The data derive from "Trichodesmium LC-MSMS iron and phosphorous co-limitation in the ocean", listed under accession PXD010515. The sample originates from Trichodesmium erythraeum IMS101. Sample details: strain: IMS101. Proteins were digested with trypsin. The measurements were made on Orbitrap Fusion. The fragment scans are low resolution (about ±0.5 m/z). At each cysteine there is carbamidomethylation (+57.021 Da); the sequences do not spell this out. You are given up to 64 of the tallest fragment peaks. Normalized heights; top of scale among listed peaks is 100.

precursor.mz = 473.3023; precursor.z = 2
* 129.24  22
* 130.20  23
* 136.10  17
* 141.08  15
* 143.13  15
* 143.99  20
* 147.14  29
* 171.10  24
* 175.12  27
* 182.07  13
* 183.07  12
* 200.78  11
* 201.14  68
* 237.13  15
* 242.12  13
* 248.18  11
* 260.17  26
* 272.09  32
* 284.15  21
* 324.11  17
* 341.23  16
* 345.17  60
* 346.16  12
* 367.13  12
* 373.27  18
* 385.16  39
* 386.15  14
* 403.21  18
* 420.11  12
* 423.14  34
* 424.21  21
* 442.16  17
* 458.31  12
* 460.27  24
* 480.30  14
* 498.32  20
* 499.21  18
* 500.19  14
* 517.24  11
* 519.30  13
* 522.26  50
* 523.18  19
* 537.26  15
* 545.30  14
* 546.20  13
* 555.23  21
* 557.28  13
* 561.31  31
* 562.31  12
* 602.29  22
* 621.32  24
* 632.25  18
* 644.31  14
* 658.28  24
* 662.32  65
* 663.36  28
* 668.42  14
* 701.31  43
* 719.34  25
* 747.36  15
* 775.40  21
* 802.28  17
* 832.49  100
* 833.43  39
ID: LGITTSIIK - very strong
Chemical formula: C43H80N10O13
Theoretical neutral mass: 944.5906 Da
Precursor error: -0.6 ppm
Explained intensity: 38%
Cleavages seen: 8 of 8
Source protein: Uncharacterized protein (Tery_2131, Q113F9)
Position in protein: 37-45
Ions assigned:
143.13  a2+
147.14  y1+
171.10  b2+
242.12  y2-H2O+
260.17  y2+
284.15  b3+
373.27  y3+
385.16  b4+
386.15  b4+ iso1
460.27  y4+
555.23  b6-H2O+
561.31  y5+
562.31  y5+ iso1
644.31  y6-H2O+
662.32  y6+
663.36  y6+ iso1
668.42  b7-H2O+
775.40  y7+
832.49  y8+
833.43  y8+ iso1